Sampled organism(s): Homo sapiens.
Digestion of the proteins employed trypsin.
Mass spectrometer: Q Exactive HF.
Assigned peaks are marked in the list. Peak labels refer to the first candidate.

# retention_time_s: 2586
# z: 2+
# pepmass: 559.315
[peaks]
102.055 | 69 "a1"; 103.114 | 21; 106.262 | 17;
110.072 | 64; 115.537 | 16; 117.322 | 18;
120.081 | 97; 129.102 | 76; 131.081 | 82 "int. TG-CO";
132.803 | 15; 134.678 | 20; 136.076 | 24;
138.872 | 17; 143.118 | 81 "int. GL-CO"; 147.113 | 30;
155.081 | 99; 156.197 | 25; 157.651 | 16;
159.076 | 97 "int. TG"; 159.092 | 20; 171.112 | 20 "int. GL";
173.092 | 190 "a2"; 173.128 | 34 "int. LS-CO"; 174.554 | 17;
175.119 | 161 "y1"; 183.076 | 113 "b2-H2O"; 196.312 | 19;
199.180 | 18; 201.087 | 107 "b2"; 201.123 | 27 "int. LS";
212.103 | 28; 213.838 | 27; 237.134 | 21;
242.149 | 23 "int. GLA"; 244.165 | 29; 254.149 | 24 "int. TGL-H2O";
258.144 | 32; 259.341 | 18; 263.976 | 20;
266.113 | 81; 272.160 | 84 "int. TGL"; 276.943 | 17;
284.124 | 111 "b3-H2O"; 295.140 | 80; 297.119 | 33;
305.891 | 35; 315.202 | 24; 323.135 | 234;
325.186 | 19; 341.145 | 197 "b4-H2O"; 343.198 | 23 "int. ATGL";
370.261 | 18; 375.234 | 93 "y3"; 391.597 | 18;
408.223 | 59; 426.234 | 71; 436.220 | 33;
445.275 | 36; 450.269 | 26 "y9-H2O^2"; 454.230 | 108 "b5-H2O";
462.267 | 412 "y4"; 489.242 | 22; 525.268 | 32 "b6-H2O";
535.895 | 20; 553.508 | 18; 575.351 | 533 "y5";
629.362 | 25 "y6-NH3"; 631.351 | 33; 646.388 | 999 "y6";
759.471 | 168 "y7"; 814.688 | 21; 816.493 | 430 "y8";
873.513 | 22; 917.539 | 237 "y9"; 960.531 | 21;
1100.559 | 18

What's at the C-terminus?
The residue is arginine (R).

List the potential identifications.
EATGLALSSLR (high, 99%)

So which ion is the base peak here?
m/z 646.388: y6, the last 6 residues (ALSSLR), charge 1+.